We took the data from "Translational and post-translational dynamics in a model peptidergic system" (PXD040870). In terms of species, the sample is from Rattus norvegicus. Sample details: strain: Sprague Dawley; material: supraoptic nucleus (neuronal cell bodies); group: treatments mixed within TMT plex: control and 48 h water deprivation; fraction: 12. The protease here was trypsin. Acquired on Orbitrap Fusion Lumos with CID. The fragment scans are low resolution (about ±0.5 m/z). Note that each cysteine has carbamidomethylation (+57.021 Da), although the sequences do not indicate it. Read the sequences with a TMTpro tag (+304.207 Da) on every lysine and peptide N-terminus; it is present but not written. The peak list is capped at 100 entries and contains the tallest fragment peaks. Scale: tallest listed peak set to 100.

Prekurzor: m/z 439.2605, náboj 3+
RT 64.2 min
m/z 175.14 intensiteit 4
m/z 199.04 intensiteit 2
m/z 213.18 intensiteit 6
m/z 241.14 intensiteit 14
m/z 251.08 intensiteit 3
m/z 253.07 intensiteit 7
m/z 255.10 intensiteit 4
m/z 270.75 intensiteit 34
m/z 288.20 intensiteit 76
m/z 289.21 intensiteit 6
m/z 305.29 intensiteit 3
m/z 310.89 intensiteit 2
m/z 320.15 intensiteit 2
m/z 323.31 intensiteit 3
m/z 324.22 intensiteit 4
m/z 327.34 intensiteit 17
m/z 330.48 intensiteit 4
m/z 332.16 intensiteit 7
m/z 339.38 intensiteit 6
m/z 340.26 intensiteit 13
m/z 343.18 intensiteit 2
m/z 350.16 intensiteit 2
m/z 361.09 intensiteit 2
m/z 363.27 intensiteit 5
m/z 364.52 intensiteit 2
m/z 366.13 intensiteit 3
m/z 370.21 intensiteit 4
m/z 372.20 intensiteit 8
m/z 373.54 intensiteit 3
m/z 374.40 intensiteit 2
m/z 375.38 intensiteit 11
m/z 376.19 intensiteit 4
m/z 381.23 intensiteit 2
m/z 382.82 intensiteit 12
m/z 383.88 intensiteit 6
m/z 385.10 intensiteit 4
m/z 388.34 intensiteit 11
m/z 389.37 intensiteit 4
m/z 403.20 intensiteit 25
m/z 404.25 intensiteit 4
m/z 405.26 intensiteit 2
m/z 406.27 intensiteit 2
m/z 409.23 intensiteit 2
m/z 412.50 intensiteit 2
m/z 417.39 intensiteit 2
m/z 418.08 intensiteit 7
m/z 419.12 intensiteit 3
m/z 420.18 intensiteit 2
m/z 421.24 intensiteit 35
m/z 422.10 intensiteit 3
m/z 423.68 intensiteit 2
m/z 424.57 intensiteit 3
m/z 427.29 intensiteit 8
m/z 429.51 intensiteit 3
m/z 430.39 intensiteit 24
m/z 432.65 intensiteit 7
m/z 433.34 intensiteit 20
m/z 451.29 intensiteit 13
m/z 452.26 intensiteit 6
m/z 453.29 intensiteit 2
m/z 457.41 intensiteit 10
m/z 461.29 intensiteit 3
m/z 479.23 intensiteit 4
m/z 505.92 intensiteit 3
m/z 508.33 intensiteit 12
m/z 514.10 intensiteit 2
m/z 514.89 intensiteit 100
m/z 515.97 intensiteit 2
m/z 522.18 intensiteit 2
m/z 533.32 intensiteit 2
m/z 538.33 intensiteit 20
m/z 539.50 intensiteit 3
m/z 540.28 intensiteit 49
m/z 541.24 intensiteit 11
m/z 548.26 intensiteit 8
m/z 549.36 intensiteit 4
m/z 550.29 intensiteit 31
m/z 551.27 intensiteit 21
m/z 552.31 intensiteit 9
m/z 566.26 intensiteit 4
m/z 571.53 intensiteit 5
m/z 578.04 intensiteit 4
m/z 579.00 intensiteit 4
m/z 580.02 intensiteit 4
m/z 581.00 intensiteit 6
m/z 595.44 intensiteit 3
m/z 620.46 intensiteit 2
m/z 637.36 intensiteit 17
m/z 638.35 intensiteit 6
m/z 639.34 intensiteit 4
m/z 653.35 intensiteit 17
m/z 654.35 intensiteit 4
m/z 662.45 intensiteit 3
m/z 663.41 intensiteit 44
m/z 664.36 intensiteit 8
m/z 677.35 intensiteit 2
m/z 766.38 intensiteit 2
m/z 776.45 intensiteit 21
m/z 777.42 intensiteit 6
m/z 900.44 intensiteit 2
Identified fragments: b7++ (514.89); y2 (288.20); y4 (540.28); b4 (663.41); y4++ (270.75); b3 (550.29); y3 (403.20); b5 (776.45); prec-H2O+++ (433.34); y5 (653.35); y5++ (327.34); a2 (451.29); y4 isotope (541.24); b6++ (457.41); b4 isotope (664.36); b5 isotope (777.42); y3 isotope (404.25); y5 isotope (654.35); b2 (479.23); y1 (175.14); b2-H2O (461.29); y6 (766.38)
Suggested sequence: SSALLHDLR 99%
Elemental formula: C51[13C]7H99N15[15N]2O17; Precursor error: +1.2 ppm; Cleavages seen: 7 of 8; Source protein: MAP kinase-activating death domain protein (Madd, O08873); Observed mass: 1314.760 Da